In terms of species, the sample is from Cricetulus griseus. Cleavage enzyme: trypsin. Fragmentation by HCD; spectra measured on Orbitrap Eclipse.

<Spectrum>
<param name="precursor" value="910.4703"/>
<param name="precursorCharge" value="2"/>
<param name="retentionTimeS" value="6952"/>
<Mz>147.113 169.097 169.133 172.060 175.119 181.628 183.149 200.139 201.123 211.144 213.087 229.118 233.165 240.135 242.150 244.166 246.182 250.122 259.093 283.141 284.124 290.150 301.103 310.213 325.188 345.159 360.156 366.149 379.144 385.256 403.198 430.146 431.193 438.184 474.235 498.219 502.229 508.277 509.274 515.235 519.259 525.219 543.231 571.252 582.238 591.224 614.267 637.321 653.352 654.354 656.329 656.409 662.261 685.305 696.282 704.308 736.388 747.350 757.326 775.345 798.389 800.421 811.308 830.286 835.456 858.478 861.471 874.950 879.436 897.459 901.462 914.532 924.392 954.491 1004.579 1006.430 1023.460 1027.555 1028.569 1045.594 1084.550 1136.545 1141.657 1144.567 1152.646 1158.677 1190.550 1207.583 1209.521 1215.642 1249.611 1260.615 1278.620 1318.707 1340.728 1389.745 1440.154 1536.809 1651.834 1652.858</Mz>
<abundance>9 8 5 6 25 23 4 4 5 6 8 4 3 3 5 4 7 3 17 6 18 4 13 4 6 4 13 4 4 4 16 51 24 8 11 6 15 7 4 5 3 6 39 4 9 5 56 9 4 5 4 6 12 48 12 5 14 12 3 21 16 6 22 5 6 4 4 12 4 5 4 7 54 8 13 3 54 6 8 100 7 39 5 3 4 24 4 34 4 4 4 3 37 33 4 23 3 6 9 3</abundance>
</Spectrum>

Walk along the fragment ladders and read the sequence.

Precursor at m/z 910.4703 and 2+, hence neutral mass 1818.926 Da.

In the y series, reading runs from the C-terminus and begins at water plus a proton (19.018):
y1 147.113: +128.095 = K
y2 246.182: +99.069 = V
y4 508.277: +262.095 = tentatively D + F, or M + M, order unknown
y5 637.321: +129.044 = E
y6 736.388: +99.067 = V
y7 835.456: +99.068 = V
y9 1045.594: +210.138 = tentatively L/I + P, order unknown
y10 1158.677: +113.083 = L/I
y11 1318.707: +160.030 = C(+57.02)
y12 1389.745: +71.038 = A
y13 1536.809: +147.064 = F
y14 1651.834: +115.025 = D
The last y ion falls 168.10 short of MH+, which corresponds to tentatively A + P, order unknown

From a start of one proton (1.007), the b ions read from the N-terminal end:
b2 169.097: +168.090 = tentatively A + P, order unknown
b3 284.124: +115.027 = D
b4 431.193: +147.069 = F
b5 502.229: +71.036 = A
b6 662.261: +160.032 = C(+57.02)
b7 775.345: +113.084 = L/I
b? 1084.550: +309.205 = residues not identified by this step

So far the sequence reads (168.090 Da)DFAC(cam)L(210.138 Da)VVE(262.095 Da)VK, with masses in place of the unread parts. Mass does not tell L from I, so L stands for either.

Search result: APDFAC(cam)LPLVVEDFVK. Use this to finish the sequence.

Gap 168.090 -> AP (168.090)
Gap 210.138 -> PL (210.137)
Gap 262.095 -> DF (262.095)
Peptide mass: 1818.923 Da (calculated).

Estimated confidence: confident
Fragment ions:
mz,ion
147.11,y_1
169.10,b_2
246.18,y_2
284.12,b_3
310.21,int. PLV
345.16,int. AC(cam)L
360.16,int. PDF
379.14,int. FAC(cam)
403.20,a_4
431.19,b_4
474.24,a_5
502.23,b_5
508.28,y_4
591.22,int. PDFAC(cam)
637.32,y_5
653.35,int. PLVVED
662.26,b_6
704.31,int. PDFAC(cam)L
736.39,y_6
747.35,a_7
775.35,b_7
835.46,y_7
874.95,y_15++
901.46,precursor-H2O++
1028.57,y_9-NH3
1045.59,y_9
1084.55,b_10
1141.66,y_10-NH3
1158.68,y_10
1318.71,y_11
1389.75,y_12
1536.81,y_13
1651.83,y_14